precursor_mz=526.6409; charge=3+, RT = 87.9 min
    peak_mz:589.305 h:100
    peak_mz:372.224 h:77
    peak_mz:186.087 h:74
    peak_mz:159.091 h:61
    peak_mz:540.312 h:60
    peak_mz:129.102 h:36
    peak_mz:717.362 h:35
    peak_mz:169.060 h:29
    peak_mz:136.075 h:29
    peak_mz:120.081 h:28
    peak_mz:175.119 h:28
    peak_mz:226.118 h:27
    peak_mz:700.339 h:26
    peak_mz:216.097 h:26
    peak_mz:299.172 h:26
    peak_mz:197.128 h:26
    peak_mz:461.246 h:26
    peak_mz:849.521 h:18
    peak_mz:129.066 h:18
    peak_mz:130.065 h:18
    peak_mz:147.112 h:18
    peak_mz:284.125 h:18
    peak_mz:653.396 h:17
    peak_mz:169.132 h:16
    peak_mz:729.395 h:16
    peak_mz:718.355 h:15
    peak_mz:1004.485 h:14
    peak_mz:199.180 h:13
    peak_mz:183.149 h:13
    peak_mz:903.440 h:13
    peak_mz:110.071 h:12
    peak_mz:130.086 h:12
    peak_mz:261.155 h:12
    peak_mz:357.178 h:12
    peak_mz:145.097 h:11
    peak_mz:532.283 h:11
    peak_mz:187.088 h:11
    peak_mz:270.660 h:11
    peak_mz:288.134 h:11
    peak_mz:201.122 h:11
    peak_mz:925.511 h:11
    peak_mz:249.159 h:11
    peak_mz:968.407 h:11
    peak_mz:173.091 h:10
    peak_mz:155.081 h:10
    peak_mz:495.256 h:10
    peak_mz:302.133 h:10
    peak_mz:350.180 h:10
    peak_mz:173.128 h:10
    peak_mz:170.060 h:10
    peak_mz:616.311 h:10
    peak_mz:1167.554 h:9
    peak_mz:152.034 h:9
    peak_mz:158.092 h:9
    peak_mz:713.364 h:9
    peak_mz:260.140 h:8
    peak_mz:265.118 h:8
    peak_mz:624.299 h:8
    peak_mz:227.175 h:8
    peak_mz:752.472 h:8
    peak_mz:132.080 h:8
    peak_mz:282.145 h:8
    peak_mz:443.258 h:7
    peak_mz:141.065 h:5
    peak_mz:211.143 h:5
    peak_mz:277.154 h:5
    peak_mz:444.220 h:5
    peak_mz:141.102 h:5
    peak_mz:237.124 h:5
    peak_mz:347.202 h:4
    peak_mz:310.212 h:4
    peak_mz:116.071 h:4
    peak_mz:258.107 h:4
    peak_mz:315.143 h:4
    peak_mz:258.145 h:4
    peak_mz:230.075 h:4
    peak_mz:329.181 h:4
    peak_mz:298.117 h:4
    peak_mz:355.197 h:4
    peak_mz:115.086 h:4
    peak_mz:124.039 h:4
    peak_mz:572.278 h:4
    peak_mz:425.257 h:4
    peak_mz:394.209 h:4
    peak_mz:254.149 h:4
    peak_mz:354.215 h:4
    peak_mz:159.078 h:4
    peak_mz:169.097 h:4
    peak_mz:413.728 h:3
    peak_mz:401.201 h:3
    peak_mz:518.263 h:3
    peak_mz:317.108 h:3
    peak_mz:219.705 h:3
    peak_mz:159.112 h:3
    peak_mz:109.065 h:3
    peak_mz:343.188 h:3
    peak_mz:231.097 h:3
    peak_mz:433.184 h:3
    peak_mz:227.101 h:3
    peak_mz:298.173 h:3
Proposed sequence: MKQEVLPVLPAPQK 99%
Molecular formula: C72H124N18O19S | Monoisotopic mass: 1576.9011 Da | Matched intensity: 25% | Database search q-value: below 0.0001 | Source protein: Endoplasmic reticulum mannosyl-oligosaccharide 1,2-alpha-mannosidase (Man1b1, A2AJ15) | Protein's organism: Mus musculus | Measured neutral mass: 1576.901 Da | Order not shown by the fragments: M1-K2, Q3-V5, P12-Q13
Annotated peaks:
372.224 y3
540.312 y5
129.102 y1-H2O
849.521 y8
147.112 y1
653.396 y6
729.395 b6
130.086 y1-NH3
357.178 int QEV
270.660 y5²⁺
925.511 b8
616.311 b5
260.140 b2
752.472 y7
443.258 y4
310.212 int VLP
258.145 y2-NH3
355.197 y3-NH3
425.257 y8²⁺
394.209 int PAPQ
354.215 y3-H2O
413.728 b7²⁺

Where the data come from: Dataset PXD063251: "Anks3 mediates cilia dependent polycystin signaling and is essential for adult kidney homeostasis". Organism: Mus musculus. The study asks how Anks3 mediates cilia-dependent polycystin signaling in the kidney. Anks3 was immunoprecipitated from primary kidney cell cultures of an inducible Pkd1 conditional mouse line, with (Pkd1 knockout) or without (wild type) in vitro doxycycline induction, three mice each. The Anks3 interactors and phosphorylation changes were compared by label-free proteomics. Conditions of this sample: strain: Pkd1 flox/flox; Pax8rtTA; TetOCre; material: primary kidney cell culture; extract: anti-Anks3 immunoprecipitate, 75 kDa gel band. For digestion, trypsin was used. Measured on Q Exactive Plus.